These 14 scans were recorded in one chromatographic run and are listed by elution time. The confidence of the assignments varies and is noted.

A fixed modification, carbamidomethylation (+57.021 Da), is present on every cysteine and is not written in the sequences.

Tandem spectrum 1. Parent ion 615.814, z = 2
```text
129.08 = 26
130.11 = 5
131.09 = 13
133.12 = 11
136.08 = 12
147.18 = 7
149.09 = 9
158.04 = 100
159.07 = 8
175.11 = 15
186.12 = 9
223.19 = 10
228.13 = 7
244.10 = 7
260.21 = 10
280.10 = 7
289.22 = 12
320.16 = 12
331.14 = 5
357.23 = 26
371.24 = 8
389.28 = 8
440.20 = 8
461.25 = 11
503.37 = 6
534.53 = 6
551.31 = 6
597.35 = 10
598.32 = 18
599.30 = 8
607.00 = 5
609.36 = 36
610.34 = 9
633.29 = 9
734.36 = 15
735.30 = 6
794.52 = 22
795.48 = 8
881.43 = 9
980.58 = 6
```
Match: YSSVGKPSSYR
Confidence: likely
Alternatives: none found
Peak labels:
y(1)-NH3: 158.04
y(1): 175.11
a(2): 223.19
b(3)-H2O or y(2)-H2O: 320.16
y(10) 2+: 534.53
p-H2O 2+: 607.00
y(5): 609.36
y(5) isotope: 610.34
y(7): 794.52
y(7) isotope: 795.48
y(9): 980.58

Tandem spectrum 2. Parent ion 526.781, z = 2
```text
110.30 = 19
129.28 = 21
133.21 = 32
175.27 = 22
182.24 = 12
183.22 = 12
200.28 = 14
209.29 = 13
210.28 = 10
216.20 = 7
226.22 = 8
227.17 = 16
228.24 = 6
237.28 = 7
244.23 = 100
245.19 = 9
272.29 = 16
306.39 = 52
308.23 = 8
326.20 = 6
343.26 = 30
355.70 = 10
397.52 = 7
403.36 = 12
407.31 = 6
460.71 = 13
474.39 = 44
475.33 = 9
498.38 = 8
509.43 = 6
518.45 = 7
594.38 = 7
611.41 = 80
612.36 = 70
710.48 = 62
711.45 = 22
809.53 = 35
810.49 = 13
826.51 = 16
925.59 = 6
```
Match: DQVVHAVER
Confidence: near certain
Alternatives: none found
Modified residues: none | Monoisotopic mass: 1051.5411 Da | Share of listed intensity explained: 65%
Peak labels:
H immonium: 110.30
y(1): 175.27
a(2): 216.20
b(2)-H2O: 226.22
b(2)-NH3: 227.17
b(2): 244.23
y(5) 2+: 306.39
b(3)-NH3: 326.20
b(3): 343.26
y(6) 2+: 355.70
y(3): 403.36
y(4): 474.39
y(4) isotope: 475.33
y(5)-NH3: 594.38
y(5): 611.41
y(6): 710.48
y(6) isotope: 711.45
y(7): 809.53
y(7) isotope: 810.49

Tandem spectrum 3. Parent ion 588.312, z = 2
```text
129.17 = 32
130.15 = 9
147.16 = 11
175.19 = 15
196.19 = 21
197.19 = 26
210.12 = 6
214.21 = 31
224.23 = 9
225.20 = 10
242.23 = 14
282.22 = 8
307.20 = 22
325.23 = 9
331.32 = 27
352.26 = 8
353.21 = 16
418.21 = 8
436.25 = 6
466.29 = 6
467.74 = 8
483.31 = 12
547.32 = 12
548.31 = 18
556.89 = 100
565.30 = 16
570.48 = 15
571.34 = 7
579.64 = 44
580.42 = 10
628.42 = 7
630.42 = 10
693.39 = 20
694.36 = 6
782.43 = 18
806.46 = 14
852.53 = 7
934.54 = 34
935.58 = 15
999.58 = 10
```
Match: QLGALKEECK
Confidence: near certain
Alternatives: none found
Modified residues: only the fixed ones | Monoisotopic mass: 1174.6016 Da | Share of listed intensity explained: 57%
Peak labels:
y(1)-H2O: 129.17
y(1): 147.16
a(2): 214.21
b(2)-H2O: 224.23
b(2)-NH3: 225.20
b(2): 242.23
b(3)-NH3: 282.22
y(2): 307.20
b(4)-H2O: 352.26
b(4)-NH3: 353.21
y(3)-H2O: 418.21
y(3): 436.25
b(5)-NH3: 466.29
y(8) 2+: 467.74
b(5): 483.31
y(4)-H2O: 547.32
y(4)-NH3: 548.31
y(4): 565.30
p-H2O 2+: 579.64
y(5): 693.39
y(5) isotope: 694.36
y(6): 806.46
b(8)-NH3: 852.53
y(8): 934.54
y(8) isotope: 935.58

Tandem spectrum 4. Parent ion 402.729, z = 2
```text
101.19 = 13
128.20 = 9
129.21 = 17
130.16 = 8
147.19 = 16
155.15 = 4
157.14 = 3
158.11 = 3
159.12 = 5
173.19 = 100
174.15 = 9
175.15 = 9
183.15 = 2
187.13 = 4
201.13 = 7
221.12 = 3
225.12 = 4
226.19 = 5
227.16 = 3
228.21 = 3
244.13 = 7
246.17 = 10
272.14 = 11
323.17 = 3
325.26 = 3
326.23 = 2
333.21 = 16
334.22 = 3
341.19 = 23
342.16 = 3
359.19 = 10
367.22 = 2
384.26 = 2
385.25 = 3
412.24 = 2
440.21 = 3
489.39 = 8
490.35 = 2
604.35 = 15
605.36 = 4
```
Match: TVDGVSVK
Confidence: very likely
Alternatives: none found
Modified residues: none | Monoisotopic mass: 803.4389 Da | Share of listed intensity explained: 55%
Peak labels:
y(1)-H2O: 129.21
y(1): 147.19
a(2): 173.19
b(2)-H2O: 183.15
b(2): 201.13
y(2): 246.17
y(3): 333.21
y(5): 489.39
y(5) isotope: 490.35
y(6): 604.35
y(6) isotope: 605.36

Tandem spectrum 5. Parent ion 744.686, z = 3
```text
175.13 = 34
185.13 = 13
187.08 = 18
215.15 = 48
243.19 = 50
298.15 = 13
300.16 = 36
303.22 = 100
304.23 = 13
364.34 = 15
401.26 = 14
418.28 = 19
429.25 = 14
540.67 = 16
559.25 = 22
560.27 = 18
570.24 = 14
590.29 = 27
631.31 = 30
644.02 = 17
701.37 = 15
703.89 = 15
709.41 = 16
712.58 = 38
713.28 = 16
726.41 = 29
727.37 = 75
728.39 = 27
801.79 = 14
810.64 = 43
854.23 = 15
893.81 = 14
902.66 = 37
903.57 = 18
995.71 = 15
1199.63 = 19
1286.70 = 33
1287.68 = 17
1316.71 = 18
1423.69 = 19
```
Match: LEGEPSPVHSGTNSLHGDDQR
Confidence: near certain
Alternatives: none found
Modified residues: none | Monoisotopic mass: 2231.0203 Da | Share of listed intensity explained: 71%
Peak labels:
y(1): 175.13
a(2): 215.15
b(2): 243.19
b(3): 300.16
y(2): 303.22
y(6) 2+: 364.34
y(3)-NH3 or a(4): 401.26
y(3): 418.28
b(4): 429.25
y(15) 3+: 540.67
y(5): 590.29
y(12) 2+: 644.02
y(6)-H2O: 709.41
y(13) 2+: 712.58
y(6): 727.37
y(6) isotope: 728.39
y(15) 2+: 810.64
y(16) 2+: 854.23
y(17) 2+: 902.66
y(19) 2+: 995.71
y(11): 1199.63
y(12): 1286.70
y(13): 1423.69

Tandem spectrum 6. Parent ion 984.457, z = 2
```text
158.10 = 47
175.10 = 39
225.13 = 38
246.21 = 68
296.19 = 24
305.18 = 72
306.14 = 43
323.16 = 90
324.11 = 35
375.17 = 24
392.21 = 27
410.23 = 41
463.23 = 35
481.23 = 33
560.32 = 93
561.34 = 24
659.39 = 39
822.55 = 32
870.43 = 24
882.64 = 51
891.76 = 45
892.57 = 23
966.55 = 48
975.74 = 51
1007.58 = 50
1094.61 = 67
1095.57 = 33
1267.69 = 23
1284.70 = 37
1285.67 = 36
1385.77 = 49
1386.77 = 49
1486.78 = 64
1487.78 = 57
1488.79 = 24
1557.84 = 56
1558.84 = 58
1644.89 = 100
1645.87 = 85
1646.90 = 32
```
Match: unidentified

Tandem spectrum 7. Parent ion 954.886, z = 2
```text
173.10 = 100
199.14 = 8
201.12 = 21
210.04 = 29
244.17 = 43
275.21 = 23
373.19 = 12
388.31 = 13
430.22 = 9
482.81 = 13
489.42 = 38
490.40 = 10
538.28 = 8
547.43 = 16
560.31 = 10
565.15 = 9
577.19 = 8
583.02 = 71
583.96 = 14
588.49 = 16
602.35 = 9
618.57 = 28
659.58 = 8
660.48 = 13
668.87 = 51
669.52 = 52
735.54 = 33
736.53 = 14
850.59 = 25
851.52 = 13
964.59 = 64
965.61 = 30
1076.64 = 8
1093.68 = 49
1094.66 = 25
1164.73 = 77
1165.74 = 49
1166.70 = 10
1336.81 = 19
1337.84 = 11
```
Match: not identified

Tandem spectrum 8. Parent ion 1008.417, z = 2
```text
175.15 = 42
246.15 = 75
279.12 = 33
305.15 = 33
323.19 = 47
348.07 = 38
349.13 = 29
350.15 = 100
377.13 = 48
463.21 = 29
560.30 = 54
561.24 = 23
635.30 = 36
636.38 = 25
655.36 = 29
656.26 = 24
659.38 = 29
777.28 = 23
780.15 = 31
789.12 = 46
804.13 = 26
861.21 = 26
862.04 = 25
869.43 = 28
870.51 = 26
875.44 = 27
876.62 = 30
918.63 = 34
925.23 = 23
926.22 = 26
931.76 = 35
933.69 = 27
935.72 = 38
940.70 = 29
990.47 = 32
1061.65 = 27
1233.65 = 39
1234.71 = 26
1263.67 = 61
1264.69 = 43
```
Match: unidentified

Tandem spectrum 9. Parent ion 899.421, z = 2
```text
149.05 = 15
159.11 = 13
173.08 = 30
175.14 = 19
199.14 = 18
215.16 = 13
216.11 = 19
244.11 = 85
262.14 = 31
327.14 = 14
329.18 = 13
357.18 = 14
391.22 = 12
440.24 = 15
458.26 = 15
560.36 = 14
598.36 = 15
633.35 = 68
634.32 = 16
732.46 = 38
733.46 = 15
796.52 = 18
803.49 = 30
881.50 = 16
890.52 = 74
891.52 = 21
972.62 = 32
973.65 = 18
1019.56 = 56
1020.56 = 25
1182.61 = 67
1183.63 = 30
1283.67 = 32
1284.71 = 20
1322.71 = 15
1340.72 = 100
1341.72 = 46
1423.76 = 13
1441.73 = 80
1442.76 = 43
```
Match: unidentified

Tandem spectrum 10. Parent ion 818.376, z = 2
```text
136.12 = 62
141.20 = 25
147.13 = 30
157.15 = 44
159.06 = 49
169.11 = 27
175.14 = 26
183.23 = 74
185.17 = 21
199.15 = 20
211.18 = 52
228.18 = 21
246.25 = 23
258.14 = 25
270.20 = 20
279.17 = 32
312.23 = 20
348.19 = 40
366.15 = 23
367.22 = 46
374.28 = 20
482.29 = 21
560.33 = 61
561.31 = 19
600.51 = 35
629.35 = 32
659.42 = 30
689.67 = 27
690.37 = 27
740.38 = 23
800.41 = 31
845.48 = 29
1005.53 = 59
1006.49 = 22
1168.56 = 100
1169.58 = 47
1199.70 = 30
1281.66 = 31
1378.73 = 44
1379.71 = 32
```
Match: GVTPLYCTDFDGYK
Confidence: near certain
Alternatives: none found
Modified residues: only the fixed ones | Monoisotopic mass: 1634.7287 Da | Share of listed intensity explained: 46%
Peak labels:
Y immonium: 136.12
y(1): 147.13
b(2): 157.15
b(3): 258.14
y(3): 367.22
y(4): 482.29
y(5): 629.35
y(12) 2+: 740.38
y(7): 845.48
y(8): 1005.53
y(8) isotope: 1006.49
y(9): 1168.56
y(9) isotope: 1169.58
y(10): 1281.66
y(11): 1378.73
y(11) isotope: 1379.71

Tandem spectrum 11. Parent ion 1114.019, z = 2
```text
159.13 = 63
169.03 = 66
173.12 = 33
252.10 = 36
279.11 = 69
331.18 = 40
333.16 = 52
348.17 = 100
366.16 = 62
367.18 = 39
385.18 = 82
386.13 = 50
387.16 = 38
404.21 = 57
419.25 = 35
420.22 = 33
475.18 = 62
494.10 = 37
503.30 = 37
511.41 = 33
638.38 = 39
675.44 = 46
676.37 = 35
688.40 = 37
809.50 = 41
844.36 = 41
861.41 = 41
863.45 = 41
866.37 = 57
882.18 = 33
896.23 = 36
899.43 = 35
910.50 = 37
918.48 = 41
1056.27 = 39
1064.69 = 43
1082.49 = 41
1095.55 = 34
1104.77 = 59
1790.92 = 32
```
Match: no peptide assigned

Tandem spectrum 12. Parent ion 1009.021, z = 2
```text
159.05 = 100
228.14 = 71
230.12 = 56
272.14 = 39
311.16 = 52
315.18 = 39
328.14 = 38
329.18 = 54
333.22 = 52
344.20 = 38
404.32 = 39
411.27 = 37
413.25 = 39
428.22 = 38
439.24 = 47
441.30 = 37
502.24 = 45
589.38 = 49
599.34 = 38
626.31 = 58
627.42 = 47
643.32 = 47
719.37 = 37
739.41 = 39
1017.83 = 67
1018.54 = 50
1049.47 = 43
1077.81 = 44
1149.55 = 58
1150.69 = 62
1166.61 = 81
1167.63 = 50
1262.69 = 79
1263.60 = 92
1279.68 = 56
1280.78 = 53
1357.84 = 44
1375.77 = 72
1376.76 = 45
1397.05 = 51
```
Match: not identified

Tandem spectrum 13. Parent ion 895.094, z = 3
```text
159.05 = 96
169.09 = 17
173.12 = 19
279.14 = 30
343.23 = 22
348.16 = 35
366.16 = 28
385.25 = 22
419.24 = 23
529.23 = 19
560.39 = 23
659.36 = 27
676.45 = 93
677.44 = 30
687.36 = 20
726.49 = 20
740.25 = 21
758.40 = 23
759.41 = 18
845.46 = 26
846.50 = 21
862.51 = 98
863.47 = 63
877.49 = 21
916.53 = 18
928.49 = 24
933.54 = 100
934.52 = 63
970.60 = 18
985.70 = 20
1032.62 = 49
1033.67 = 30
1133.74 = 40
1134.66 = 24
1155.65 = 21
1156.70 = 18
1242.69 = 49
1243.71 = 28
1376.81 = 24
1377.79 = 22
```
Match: unknown

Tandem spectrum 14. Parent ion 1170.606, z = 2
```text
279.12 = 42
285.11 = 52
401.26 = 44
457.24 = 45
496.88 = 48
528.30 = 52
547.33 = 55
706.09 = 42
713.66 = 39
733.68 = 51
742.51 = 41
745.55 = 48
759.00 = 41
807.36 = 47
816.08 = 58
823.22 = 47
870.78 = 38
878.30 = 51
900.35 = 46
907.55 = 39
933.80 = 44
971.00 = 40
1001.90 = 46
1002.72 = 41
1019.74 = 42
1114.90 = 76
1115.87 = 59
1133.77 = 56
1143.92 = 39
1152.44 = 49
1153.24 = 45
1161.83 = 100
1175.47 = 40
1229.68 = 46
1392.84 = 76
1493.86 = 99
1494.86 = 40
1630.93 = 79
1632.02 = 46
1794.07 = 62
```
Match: AAAAYVYHTYNLGQLTSDLLR
Confidence: very likely
Alternatives: none found
Modified residues: none | Monoisotopic mass: 2339.1910 Da | Share of listed intensity explained: 37%
Peak labels:
b(4): 285.11
y(3): 401.26
b(6): 547.33
y(14) 2+: 816.08
p-H2O 2+: 1161.83
y(11): 1229.68
y(12): 1392.84
y(13): 1493.86
y(13) isotope: 1494.86
y(14): 1630.93
y(14) isotope: 1632.02
y(15): 1794.07

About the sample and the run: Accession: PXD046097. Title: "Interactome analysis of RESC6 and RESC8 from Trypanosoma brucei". The sample is from Trypanosoma brucei. Recorded for this sample: strain: procyclic form 29-13; material: mitochondrial extract; extract: streptavidin pulldown of biotinylated proteins; genotype: RESC6-TurboID, RESC14 RNAi. Enzyme: trypsin. Acquisition: HCD on Orbitrap Fusion Lumos. Low-resolution MS/MS; allow 0.5 m/z on fragment masses.